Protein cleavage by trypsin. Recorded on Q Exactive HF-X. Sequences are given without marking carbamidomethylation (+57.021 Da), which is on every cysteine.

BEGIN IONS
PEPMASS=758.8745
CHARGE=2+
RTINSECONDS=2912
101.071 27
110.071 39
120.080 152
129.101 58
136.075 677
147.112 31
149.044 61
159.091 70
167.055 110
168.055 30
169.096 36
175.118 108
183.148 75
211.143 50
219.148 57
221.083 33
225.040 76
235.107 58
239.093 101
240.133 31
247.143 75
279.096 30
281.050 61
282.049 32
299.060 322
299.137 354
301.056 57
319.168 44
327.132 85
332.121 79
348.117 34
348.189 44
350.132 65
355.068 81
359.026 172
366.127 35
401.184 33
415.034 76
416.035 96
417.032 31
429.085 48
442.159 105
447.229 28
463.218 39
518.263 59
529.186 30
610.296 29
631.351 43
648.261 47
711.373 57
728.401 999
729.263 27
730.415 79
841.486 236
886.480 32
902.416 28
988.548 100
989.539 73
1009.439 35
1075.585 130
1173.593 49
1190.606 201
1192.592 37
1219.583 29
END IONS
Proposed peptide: YYDSFLPLAQSGR
Confidence: very high, 99%
Elemental formula: C70H101N17O21 | Theoretical neutral mass: 1515.7358 Da | Precursor mass error: -0.9 ppm | Share of listed intensity explained: 64% | Backbone bonds with an ion: 10 of 12 | Measured neutral mass: 1515.734 Da | Stretches of unproven order: S11-G12
Peak identities: 101.071 imm Q, 120.080 imm F, 136.075 imm Y, 175.118 y1, 183.148 int(LP-CO), 211.143 int(LP), 235.107 int(SF), 279.096 int(YD), 299.137 a2, 319.168 y3, 327.132 b2, 332.121 int(DSF-H2O), 348.117 int(YDS-H2O), 348.189 int(SFL), 350.132 int(DSF), 366.127 int(YDS), 442.159 b3, 447.229 y4, 463.218 int(DSFL), 518.263 y5, 529.186 b4, 631.351 y6, 711.373 y7-NH3, 728.401 y7, 841.486 y8, 988.548 y9, 1075.585 y10, 1173.593 y11-NH3, 1190.606 y11